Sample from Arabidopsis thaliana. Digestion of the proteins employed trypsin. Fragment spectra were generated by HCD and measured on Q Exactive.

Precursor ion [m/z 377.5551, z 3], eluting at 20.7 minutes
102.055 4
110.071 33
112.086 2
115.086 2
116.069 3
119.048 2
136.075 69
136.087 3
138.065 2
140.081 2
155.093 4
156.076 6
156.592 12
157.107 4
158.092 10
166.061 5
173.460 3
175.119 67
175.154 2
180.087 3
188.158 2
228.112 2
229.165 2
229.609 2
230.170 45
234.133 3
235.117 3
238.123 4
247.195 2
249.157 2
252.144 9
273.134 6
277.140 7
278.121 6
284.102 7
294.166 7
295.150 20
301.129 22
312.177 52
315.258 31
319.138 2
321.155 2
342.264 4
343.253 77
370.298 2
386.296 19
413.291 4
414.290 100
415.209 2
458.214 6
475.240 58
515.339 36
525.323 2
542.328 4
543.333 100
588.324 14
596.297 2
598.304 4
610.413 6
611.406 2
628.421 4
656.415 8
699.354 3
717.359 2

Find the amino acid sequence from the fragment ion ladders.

Precursor at m/z 377.5551 and 3+, hence neutral mass 1129.643 Da.

y series, C-terminal end first, starting from the mass of water plus a proton (19.018):
y1 175.119: +156.101 = R
y2 312.177: +137.058 = H
y3 475.240: +163.063 = Y
y4 588.324: +113.084 = L/I
Gap between the last y ion and the whole peptide (MH+): 542.33 = a gap, left open

b fragments, read from the N-terminus, starting with one proton (1.007):
b1 343.253: +342.246 = L/I with the terminal +229.16
b2 414.290: +71.037 = A
b3 543.333: +129.043 = E
b4 656.415: +113.082 = L/I
Step from the last b ion to MH+ less water: 456.23 = a gap, left open

[TMT6plex]-LAELYHR matches; calculated mass 1129.645 Da. The masses do not tell L from I, so that choice is not read from the ladders.

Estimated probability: 0.99
Annotation: 175.119 -> y1, 312.177 -> y2, 156.592 -> y2++, 475.240 -> y3, 238.123 -> y3++, 588.324 -> y4, 343.253 -> b1, 414.290 -> b2, 543.333 -> b3, 656.415 -> b4, 157.107 -> y1-H2O, 158.092 -> y1-NH3, 294.166 -> y2-H2O, 295.150 -> y2-NH3, 458.214 -> y3-NH3, 229.609 -> y3-NH3++, 699.354 -> y5-H2O, 525.323 -> b3-H2O, 315.258 -> a1, 386.296 -> a2, 515.339 -> a3, 628.421 -> a4, 273.134 -> YH-CO internal, 301.129 -> YH internal, 102.055 -> imm(E), 110.071 -> imm(H), 112.086 -> imm(R-NH3), 136.075 -> imm(Y), 230.170 -> cleaved tag